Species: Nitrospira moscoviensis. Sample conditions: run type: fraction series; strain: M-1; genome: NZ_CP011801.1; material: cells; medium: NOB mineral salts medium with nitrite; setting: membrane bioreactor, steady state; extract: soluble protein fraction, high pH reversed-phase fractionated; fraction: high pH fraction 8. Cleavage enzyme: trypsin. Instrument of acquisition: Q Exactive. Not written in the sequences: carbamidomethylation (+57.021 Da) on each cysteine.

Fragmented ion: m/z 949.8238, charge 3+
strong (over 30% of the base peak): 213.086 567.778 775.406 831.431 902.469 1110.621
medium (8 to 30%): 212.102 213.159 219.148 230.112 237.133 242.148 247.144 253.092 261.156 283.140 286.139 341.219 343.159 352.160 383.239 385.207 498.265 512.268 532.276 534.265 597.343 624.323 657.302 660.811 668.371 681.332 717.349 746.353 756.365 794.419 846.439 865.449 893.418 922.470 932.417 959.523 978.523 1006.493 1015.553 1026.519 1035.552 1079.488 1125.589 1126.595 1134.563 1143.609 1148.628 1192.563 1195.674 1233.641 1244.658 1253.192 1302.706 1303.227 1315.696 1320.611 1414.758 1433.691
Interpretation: GEPDPGHLEFLQLVATQIAYAVDHVK, firm
Chemical formula: C130H199N33O39; Mass error: -3.8 ppm; Share of listed intensity explained: 40%; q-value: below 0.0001; Observed mass: 2846.450 Da
Fragment matches: 383.239 = y_3 | 498.265 = y_4 | 668.371 = y_6 | 831.431 = y_7 | 902.469 = y_8 | 1015.553 = y_9 | 1143.609 = y_10 | 1244.658 = y_11 | 1315.696 = y_12 | 1414.758 = y_13 | 932.417 = b_9 | 1079.488 = b_10 | 1192.563 = b_11 | 1320.611 = b_12 | 660.811 = b_12²⁺ | 1433.691 = b_13 | 717.349 = b_13²⁺ | 1125.589 = y_10-H2O | 1126.595 = y_10-NH3 | 286.139 = internal AVD | 341.219 = internal QLV | 352.160 = internal VDH | 534.265 = internal PGHLE | 681.332 = internal PGHLEF